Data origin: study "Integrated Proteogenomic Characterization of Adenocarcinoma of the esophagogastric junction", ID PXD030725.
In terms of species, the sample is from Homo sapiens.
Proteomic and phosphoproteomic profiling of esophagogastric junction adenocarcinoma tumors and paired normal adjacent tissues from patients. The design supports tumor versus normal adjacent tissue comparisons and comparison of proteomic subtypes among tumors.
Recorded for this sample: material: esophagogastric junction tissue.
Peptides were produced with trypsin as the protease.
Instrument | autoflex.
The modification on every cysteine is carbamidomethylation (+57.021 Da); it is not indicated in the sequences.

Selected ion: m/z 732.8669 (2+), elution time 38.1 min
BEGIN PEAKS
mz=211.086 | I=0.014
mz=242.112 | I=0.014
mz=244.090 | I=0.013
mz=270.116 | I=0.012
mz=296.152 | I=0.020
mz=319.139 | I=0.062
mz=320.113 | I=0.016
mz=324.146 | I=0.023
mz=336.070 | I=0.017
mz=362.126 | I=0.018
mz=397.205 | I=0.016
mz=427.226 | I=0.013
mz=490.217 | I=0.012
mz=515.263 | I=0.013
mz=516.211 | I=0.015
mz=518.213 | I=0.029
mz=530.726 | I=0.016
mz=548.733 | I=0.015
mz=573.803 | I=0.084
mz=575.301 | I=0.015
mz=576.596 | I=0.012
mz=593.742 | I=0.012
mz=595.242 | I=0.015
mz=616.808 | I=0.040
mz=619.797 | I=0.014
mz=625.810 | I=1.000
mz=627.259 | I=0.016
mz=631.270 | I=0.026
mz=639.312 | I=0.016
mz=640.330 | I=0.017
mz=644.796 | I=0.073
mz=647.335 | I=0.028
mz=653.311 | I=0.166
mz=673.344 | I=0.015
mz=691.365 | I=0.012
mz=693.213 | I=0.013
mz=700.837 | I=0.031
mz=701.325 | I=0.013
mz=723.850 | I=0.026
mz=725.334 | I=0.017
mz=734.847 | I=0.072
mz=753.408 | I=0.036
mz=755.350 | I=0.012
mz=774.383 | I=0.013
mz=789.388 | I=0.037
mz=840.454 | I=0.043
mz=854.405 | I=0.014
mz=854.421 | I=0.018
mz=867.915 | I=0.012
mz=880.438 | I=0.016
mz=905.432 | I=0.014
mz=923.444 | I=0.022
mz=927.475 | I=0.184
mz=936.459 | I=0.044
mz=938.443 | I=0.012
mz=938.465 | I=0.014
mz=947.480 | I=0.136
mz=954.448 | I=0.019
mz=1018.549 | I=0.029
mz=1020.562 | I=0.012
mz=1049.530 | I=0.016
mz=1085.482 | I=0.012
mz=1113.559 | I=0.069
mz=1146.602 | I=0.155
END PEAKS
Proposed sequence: NGFPLGSTVQSETK [highly likely, 90%]
Elemental formula: C63H101N17O23
Calculated mass: 1463.7256 Da
Mass error: -4.3 ppm
Cleavages seen: 6 of 13
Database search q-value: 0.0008
Organism: Homo sapiens
Measured neutral mass: 1463.719 Da
Order not shown by the fragments: N1-G2, G6-S7, V9-K14
Identified fragments: b3 at 319.14, y11^2+ at 573.80, y12^2+ at 647.34, b7 at 673.34, y6 at 691.37, prec-H2O^2+ at 723.85, b8 at 774.38, y9 at 936.46, y10 at 1049.53, y11 at 1146.60